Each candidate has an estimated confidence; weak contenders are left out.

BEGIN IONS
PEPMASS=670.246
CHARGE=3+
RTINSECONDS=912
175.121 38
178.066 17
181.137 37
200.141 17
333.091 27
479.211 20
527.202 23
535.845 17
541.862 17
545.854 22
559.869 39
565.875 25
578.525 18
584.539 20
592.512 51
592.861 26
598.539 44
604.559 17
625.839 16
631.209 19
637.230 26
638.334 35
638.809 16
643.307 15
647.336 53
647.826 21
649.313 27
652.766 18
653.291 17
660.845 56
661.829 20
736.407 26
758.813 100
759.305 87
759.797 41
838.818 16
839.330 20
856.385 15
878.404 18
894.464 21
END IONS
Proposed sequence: GDC[Carbamidomethyl]C[Carbamidomethyl]PDC[Carbamidomethyl]DGEGHGIGSC[Carbamidomethyl]R (prob. 90%)
Modified residues: carbamidomethylation on C3, carbamidomethylation on C4, carbamidomethylation on C7 and carbamidomethylation on C17; Monoisotopic mass: 2007.6928 Da; Cleavages seen: 6 of 17; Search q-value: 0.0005; Observed mass: 2007.716 Da
Peak annotations: 175.12 y1 | 333.09 b3 | 479.21 y4 | 649.31 y6 | 652.77 y12^2 | 758.81 y14^2 | 838.82 y15^2

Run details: Sampled organism(s): Homo sapiens. Conditions of this sample: strain: HK-2; material: cells. Protein digestion was performed with trypsin. Data were collected with HCD fragmentation on Q Exactive.